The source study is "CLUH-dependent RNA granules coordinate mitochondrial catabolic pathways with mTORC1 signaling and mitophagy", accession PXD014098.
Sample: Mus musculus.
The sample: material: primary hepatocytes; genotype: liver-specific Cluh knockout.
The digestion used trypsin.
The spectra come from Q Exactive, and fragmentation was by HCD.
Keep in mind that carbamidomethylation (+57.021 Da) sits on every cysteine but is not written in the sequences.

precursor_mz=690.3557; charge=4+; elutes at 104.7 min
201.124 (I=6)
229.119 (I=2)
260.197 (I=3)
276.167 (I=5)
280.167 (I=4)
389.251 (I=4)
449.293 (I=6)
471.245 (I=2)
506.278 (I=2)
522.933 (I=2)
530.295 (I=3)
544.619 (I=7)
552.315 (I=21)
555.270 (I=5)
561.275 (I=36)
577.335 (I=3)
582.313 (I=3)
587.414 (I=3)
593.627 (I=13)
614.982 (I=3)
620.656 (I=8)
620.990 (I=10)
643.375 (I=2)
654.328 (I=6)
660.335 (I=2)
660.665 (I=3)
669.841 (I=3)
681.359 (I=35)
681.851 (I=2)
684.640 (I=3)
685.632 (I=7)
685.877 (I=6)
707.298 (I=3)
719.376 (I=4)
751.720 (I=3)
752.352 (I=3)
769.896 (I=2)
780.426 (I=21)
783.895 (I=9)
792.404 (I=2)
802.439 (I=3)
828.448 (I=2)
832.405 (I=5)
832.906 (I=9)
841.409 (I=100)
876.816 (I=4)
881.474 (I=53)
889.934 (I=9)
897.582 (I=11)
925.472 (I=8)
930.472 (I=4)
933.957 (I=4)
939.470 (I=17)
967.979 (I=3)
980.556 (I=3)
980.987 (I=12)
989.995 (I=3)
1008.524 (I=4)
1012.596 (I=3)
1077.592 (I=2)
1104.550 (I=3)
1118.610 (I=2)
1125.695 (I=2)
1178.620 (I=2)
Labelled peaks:
276.167 → y2
389.251 → y3
552.315 → y4
681.359 → y5
780.426 → y6
881.474 → y7
1077.592 → y9
669.841 → b11^2+
719.376 → b12^2+
783.895 → b13^2+
522.933 → b13^3+
841.409 → b14^2+
561.275 → b14^3+
889.934 → b15^2+
593.627 → b15^3+
939.470 → b16^2+
989.995 → b17^2+
660.335 → b17^3+
530.295 → y9-H2O^2+
832.405 → b14-H2O^2+
930.472 → b16-H2O^2+
980.987 → b17-H2O^2+
201.124 → int TV
229.119 → int VE
660.665 → b17^3+ iso1
832.906 → b14-H2O^2+ iso1
Peptide matches:
- ARVECQSHRLTVEDPVTVEYITR, 0.99
PTMs: only the fixed ones
Molecular formula: C117H192N36O39S
Calculated monoisotopic mass: 2757.3868 Da
Error: +2.5 ppm
Backbone bonds with an ion: 11 of 22
From protein: Proteasome subunit alpha type-7 (Psma7, Q9Z2U0)
Protein positions: 87-109
Organism: Mus musculus
Measured neutral mass: 2757.394 Da
Order not fixed by the main ion series: A1-T11, T22-R23